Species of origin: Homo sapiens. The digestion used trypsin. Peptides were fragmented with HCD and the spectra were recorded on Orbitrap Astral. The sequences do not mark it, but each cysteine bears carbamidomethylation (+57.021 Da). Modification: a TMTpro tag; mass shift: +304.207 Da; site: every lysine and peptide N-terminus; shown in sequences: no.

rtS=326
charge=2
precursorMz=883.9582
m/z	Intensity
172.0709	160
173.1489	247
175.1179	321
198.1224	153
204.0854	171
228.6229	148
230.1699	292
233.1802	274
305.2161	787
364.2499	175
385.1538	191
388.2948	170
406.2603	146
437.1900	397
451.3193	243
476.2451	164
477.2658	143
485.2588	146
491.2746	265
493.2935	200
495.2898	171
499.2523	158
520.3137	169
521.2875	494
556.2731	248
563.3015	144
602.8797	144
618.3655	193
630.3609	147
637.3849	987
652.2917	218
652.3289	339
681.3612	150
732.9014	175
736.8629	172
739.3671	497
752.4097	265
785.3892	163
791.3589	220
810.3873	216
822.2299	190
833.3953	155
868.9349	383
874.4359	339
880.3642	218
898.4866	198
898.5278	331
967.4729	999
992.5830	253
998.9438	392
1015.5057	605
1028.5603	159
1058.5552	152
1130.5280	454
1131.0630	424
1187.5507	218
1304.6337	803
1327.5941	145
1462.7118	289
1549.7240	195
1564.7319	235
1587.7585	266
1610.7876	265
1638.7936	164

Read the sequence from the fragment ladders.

With a charge of 2+, the precursor at m/z 883.9582 amounts to 1765.902 Da as a neutral molecule.

y series read C-terminus first; origin at water plus a proton (19.018):
y1 451.3193: +432.3015 = K(+304.21)
y? 637.3849: +186.0656 = tentatively W, or A + D, or E + G, order unknown
y? 752.4097: +115.0248 = D
y? 1028.5603: +276.1506 = tentatively L/I + Y, order unknown
The whole peptide (MH+) lies 738.35 above the last y ion, matching an unread stretch

b-ion series, N-terminus onward, starting at 1.007 (a proton):
b2 521.2875: +520.2802 = tentatively D + T, or E + S, after taking off the terminal +304.21, order unknown
b3 652.3289: +131.0414 = M
b4 739.3671: +87.0382 = S
b6 1015.5057: +276.1386 = tentatively L/I + Y, order unknown
b7 1130.5280: +115.0223 = D
b8 1187.5507: +57.0227 = G
Gap between the last b ion and the whole peptide (MH+, less water): 561.35 = tentatively E + K(+304.21), order unknown

b 1187.5507 plus y 451.3193 differs from the neutral mass plus two protons by 129.05 = E

That gives <520.2802>MS<276.1386>DGEK; these steps do not settle the rest.

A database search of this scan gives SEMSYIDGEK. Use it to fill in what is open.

[+304.2071]-SE accounts for the 520.2802 gap (calc. 520.282).
YI accounts for the 276.1386 gap (calc. 276.147).
Peptide mass: 1765.905 Da (calculated).

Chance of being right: 99%
Fragment ions: 305.2161: cleaved tag; 364.2499: a1; 451.3193: y1; 493.2935: a2; 521.2875: b2; 637.3849: y3; 652.3289: b3; 739.3671: b4; 752.4097: y4; 1015.5057: b6; 1028.5603: y6; 1130.5280: b7; 1187.5507: b8